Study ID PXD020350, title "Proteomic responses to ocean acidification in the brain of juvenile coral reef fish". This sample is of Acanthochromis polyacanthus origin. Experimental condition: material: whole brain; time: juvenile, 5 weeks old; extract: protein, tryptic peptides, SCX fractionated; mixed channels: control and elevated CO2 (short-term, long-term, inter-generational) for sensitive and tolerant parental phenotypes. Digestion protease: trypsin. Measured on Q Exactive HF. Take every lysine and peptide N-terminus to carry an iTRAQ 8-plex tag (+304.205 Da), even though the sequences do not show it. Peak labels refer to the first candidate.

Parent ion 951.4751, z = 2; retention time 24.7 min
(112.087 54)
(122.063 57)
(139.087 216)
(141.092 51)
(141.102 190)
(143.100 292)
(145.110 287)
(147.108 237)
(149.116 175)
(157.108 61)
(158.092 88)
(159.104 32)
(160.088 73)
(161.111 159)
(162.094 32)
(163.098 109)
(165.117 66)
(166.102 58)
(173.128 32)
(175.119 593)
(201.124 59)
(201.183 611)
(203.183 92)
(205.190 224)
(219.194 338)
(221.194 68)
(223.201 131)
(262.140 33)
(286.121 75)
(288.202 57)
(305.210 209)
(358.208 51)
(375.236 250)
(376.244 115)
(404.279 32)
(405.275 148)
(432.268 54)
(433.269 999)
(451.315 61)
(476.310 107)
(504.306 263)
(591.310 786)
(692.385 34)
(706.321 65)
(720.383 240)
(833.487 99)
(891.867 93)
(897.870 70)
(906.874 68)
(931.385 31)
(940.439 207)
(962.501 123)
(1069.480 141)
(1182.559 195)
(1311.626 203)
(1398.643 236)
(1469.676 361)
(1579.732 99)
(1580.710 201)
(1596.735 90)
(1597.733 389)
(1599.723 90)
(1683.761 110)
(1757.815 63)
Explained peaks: 175.119 = y(1) +R; 288.202 = y(2) +L; 375.236 = y(3) +S; 591.310 = y(5) +SE; 940.439 = y(8) +SFD; 1069.480 = y(9) +E; 1182.559 = y(10) +I; 1469.676 = y(13) +ASE; 433.269 = b(1) +Q; 504.306 = b(2) +A; 720.383 = b(4) +SE; 962.501 = b(6) +IE; 1311.626 = b(9) +SFD; 1398.643 = b(10) +S; 157.108 = y(1)-18; 158.092 = y(1)-17; 358.208 = y(3)-17; 1596.735 = b(12)-18; 1597.733 = b(12)-17; 405.275 = a(1); 476.310 = a(2); 692.385 = a(4); 173.128 = int. SL-28; 201.124 = int. SL; 112.087 = Imm-R-17; 305.210 = tag ion
Proposed peptide: QASEIESFDSESLR [99%]
Molecular formula: C73[13C]7H128N21[15N]O31
Monoisotopic mass: 1900.9321 Da
Mass error: +1.9 ppm
Explained intensity: 55%
Backbone bonds with an ion: 10 of 13
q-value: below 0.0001
Observed mass: 1900.936 Da